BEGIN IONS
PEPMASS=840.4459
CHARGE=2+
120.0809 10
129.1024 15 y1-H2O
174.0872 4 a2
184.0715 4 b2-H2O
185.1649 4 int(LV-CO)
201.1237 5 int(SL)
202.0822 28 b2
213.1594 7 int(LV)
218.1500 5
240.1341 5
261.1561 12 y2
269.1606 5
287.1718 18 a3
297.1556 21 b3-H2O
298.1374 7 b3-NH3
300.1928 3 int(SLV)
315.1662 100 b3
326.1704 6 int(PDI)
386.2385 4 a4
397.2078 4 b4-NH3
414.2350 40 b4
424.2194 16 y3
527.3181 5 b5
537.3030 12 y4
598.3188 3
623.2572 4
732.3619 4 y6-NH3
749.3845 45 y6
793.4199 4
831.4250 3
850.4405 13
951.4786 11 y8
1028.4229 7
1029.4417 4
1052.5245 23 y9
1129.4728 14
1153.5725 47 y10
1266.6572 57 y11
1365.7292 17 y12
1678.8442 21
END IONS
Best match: NSLVITTTTPDIYNK (99%)
PTMs: none
Elemental formula: C74H122N18O26
Monoisotopic mass: 1678.8778 Da
Explained intensity: 84%
Cleavages seen: 10 of 14
Protein: Putative iron-containing alcohol dehydrogenase (NVIE_027580, A0A060HPH1)
Organism: Nitrososphaera viennensis

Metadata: Species of origin: Nitrososphaera viennensis EN76. Recorded for this sample: strain: EN76; material: cells; treatment: copper limitation (TETA chelator); time: 13 days; extract: TRIzol protein extract. Proteins were digested with trypsin. The mass spectrometer used for acquisition was Q Exactive Plus. The software merged each recognised isotope cluster into one peak at charge 1.